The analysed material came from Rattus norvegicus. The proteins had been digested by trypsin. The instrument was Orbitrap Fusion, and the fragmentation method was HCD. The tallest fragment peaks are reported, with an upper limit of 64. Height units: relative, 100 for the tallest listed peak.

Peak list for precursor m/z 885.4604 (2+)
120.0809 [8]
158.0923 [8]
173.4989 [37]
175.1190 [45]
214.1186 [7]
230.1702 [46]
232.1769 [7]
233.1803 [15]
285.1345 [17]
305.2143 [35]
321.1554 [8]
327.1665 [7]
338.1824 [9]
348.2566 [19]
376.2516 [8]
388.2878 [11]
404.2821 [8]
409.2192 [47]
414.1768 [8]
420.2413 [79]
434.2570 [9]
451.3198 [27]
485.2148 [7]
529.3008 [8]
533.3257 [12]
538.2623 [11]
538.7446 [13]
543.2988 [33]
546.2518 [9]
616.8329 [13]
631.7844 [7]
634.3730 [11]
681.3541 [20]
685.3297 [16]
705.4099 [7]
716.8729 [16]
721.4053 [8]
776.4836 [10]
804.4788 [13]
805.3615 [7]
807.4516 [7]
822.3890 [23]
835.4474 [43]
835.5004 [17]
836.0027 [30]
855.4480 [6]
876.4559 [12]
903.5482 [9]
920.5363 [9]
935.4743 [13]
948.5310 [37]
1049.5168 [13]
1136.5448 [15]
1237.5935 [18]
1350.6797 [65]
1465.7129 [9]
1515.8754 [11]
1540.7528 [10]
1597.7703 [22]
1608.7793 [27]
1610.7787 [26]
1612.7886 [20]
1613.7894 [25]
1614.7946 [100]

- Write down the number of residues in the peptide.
  Peptide length = 12 residues.

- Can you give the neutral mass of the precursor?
  Computed: 1768.906 Da. Method: (m/z − 1.00728) × 2.

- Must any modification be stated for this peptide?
  Yes. To be listed: a TMTpro tag on the N-terminus.

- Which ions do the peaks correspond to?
  y1+ 175.1190
y2+ 338.1824
y3+ 409.2192
y4+ 538.2623
y5+ 685.3297
y6+ 822.3890
y7+ 935.4743
y8+ 1049.5168
y9+ 1136.5448
y10+ 1237.5935
y11+ 1350.6797
b1+ 420.2413
b2+ 533.3257
b3+ 634.3730
b4+ 721.4053
b5+ 835.4474
b6+ 948.5310
b7++ 543.2988
b8++ 616.8329
b9++ 681.3541
b10++ 716.8729
y1-NH3+ 158.0923
y2-NH3+ 321.1554
y6-NH3+ 805.3615
a5+ 807.4516
a6+ 920.5363
p-H2O++ 876.4559
int HF 285.1345
int HFE 414.1768
int HFEA 485.2148
immonium F 120.0809
intact tag 305.2143

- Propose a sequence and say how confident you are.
  [+304.2071]-DITSNIHFEAYR - high

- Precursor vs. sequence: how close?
  The theoretical m/z is 885.4607, which gives an error of -0.4 ppm.

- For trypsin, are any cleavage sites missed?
  None were missed.